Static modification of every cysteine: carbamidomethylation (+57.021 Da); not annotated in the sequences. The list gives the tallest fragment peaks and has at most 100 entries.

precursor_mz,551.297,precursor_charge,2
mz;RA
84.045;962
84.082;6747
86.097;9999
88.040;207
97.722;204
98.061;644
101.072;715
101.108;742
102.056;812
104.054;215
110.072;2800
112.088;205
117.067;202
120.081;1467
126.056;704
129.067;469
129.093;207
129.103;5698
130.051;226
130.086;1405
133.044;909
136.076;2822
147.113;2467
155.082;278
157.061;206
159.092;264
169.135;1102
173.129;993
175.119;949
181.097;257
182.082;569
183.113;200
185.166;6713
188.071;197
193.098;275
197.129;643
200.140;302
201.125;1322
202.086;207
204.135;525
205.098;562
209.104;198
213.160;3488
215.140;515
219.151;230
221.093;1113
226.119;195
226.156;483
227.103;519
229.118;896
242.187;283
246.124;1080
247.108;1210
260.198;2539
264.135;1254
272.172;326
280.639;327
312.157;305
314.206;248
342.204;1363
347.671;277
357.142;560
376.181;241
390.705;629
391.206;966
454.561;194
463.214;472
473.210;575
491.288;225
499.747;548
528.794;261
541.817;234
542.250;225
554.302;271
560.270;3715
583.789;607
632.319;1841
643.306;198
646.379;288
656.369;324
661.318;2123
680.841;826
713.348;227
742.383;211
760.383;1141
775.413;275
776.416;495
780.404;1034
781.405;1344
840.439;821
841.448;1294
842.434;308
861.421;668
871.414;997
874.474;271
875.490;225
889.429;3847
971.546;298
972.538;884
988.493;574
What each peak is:
84.045 Imm-E-H2O
84.082 Imm-K-NH3
86.097 Imm-L/I
88.040 Imm-D
101.108 Imm-K
102.056 Imm-E
129.103 y1-H2O
130.086 y1-NH3
147.113 y1
185.166 a2
204.135 y2
213.160 b2
280.639 y6^2
314.206 a3
342.204 b3
357.142 int. PSGD
376.181 y4
463.214 y5
542.250 y6-H2O
560.270 y6
643.306 y7-H2O
661.318 y7
742.383 y8-H2O
760.383 y8
871.414 y9-H2O
889.429 y9
988.493 y10
Assignment: IVEVTPSGDGK
Chance of being right: 99%
PTMs: none
Theoretical neutral mass: 1100.5714 Da
Share of listed intensity explained: 54%
Bond coverage: 9 of 10
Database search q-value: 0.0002
From protein: Adipose-secreted signaling protein (NEMVEDRAFT_v1g245796, A7SK21)
Protein's organism: Nematostella vectensis
Measured neutral mass: 1100.579 Da

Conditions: This one is from Nematostella vectensis. Three female polyps per tube frozen in liquid nitrogen, lysed in 8 M urea/400 mM ammonium bicarbonate, centrifuged, BCA assay; 10 µg protein analysed by LC-MS/MS on Q Exactive Plus, label-free quantification, technical triplicates. Experimental condition: material: whole polyps (3 females pooled); strain: North Carolina population; treatment: control (20 °C, normal conditions). Protease for the digest: trypsin. Fragmentation used: HCD.